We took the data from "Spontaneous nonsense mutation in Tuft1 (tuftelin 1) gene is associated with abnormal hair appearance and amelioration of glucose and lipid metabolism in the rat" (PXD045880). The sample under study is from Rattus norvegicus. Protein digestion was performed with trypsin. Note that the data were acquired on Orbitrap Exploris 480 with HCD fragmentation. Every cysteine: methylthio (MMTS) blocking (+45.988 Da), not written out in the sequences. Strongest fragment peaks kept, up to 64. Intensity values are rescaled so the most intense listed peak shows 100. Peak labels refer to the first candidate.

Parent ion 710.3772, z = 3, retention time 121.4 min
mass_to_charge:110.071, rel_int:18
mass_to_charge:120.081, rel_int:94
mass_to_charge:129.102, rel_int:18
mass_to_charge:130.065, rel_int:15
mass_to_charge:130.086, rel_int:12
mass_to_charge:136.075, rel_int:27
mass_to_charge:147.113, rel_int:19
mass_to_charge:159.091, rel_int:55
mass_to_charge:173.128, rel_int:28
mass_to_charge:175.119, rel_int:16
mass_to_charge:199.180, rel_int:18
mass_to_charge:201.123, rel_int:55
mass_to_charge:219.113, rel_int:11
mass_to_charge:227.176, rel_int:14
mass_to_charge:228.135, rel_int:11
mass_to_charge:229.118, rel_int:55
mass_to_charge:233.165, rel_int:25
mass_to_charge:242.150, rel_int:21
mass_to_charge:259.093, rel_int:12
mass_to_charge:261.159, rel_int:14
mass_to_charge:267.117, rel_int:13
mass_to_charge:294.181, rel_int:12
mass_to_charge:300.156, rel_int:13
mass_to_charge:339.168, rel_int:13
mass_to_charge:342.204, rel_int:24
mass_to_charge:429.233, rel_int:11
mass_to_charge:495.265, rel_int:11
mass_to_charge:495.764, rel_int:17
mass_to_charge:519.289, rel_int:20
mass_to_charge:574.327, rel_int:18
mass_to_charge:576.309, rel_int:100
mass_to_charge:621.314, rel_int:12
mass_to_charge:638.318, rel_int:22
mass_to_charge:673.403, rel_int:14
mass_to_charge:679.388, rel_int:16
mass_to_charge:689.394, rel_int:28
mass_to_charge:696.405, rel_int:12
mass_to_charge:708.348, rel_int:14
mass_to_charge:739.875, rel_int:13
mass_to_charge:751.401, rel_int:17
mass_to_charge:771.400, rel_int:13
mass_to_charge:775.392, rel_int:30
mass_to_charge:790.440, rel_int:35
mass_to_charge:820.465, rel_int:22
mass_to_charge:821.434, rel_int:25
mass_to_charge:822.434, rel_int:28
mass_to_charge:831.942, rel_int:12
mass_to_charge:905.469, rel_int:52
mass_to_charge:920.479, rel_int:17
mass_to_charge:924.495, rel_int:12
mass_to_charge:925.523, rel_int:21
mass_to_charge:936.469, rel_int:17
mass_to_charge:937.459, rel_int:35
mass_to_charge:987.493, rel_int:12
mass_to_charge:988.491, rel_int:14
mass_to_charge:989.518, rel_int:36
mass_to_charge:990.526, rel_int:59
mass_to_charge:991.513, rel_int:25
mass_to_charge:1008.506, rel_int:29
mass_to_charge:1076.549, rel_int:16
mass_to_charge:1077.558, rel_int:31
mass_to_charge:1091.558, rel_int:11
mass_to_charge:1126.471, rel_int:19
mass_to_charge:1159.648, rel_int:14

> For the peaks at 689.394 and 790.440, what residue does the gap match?
The spacing comes out at 101.046. That corresponds to threonine (T), residue mass 101.048.

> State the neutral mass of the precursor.
2128.110 Da; that is (m/z − 1.00728) times 3.

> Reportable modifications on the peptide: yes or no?
No, none to report.

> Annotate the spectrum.
175.119 is y1 +R, 519.289 is y5, 576.309 is y6 +G, 689.394 is y7 +L, 790.440 is y8 +T, 905.469 is y9 +D, 242.150 is b2 +QL, 696.405 is b6, 708.348 is y13-H2O²⁺, 339.168 is b3-NH3, 342.204 is internal LLD, 159.091 is immonium W

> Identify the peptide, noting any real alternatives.
QLNLNLLDNWDTLGSTVGR
P(correct): 99%
Lower-ranked matches: none close

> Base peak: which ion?
m/z 576.309 is y6: the last 6 residues (GSTVGR), charge 1+.

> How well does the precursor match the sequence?
The expected m/z is 710.3710, making the error +8.7 ppm.

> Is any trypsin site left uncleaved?
It has none.